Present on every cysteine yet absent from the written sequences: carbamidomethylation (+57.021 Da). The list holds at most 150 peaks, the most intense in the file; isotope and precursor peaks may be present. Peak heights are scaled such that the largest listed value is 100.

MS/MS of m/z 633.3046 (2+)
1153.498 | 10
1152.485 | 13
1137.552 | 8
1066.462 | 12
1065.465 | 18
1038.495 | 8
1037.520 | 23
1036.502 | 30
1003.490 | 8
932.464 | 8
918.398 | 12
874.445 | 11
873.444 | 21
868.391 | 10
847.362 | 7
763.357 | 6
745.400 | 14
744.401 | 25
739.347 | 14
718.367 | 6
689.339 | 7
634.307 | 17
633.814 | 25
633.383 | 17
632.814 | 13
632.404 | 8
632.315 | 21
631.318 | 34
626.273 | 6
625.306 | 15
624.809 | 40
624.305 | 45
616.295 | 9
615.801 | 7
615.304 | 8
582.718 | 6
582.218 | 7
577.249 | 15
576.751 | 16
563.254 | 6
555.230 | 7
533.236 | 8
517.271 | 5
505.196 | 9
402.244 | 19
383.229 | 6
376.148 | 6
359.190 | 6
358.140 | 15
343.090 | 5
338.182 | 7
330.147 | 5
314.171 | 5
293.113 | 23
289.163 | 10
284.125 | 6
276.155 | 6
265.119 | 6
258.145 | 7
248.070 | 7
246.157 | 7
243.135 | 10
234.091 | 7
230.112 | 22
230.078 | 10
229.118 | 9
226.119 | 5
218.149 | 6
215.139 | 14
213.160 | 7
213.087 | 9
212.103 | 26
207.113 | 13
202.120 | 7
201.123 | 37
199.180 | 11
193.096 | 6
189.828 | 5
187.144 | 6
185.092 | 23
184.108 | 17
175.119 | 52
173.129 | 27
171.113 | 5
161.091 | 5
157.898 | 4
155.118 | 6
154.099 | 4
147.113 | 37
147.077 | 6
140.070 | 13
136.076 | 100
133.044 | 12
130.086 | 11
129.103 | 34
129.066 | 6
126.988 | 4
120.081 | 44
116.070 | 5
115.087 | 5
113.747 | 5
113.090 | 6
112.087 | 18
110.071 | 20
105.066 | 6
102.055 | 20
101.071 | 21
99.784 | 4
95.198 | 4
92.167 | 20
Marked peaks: y1 +R 175.119, y2 +N 289.163, y3 +L 402.244, y4 +D 517.271, y5 +N 631.318, y6 +L 744.401, y7 +E 873.444, y8 +Y 1036.502, y9 +T 1137.552, b2 +QT 230.112, b2-H2O 212.103, b2-NH3 213.087, b3-NH3 376.148, b4-NH3 505.196, b7-NH3 847.362, a1 101.071, a2 202.120, prec-H2O(2+) 624.305, imm(E) 102.055, imm(R-NH3) 112.087, imm(Y) 136.076, prec-H2O(2+) iso1 624.809, prec-H2O(2+) iso2 625.306, y6 iso1 745.400, y7 iso1 874.445
First choice: QTYELNDLNR 90%
Calculated mass: 1264.6048 Da
Intensity explained: 38%
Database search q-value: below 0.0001
Taxon: Mus musculus
Precursor neutral mass: 1264.595 Da
Stretches of unproven order: none

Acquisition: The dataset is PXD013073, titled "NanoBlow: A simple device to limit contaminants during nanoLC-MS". The biological source of the sample is Mus musculus. Conditions of this sample: material: brain tryptic digest; dose: 100 ng peptide injected. Proteins were digested with trypsin. Instrument: Q Exactive (fragmentation by HCD).